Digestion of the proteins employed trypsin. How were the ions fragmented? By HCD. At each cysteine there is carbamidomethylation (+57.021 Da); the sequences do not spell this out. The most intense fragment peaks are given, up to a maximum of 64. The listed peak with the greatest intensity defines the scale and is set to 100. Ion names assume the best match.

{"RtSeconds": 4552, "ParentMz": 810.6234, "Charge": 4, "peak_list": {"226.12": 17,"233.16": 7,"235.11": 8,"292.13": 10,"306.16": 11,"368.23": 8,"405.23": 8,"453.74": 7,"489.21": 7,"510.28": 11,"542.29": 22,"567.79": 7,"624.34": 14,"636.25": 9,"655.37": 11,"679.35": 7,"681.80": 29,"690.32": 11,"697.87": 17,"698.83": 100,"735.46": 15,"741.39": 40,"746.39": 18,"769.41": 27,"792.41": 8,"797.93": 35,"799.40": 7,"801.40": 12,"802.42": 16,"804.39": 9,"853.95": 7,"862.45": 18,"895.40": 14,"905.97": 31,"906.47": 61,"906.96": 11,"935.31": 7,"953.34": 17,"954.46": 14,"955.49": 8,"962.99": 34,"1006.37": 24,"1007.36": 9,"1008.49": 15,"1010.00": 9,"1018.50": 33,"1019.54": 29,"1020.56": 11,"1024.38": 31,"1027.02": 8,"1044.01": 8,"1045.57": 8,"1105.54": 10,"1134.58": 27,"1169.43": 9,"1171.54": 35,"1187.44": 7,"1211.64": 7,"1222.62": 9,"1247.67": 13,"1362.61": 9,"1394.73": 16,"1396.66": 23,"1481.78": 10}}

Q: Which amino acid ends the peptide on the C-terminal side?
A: Arginine, symbol R.

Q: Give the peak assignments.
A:
306.16 → y2 +MR
405.23 → y3 +V
542.29 → y4 +H
655.37 → y5 +I
769.41 → y6 +N
906.47 → y7 +H
453.74 → y7++
1019.54 → y8 +I
510.28 → y8++
1134.58 → y9 +D
567.79 → y9++
1247.67 → y10 +L
624.34 → y10++
1394.73 → y11 +F
697.87 → y11++
1481.78 → y12 +S
741.39 → y12++
797.93 → y13++ +L
862.45 → y14++ +E
905.97 → y15++ +S
962.99 → y16++ +N
1027.02 → y17++ +Q
801.40 → y20+++ +DAY
636.25 → b7
953.34 → b10 +SDD
1024.38 → b11 +A
1187.44 → b12 +Y
853.95 → y14-NH3++
954.46 → y16-NH3++
1018.50 → y17-NH3++
489.21 → b6-H2O
1006.37 → b11-H2O
1169.43 → b12-H2O
235.11 → int(AY)
292.13 → int(YQ)

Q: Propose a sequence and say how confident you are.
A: ATGGGYESDDAYQNSELSFLDIHNIHVMR (confident, 99%)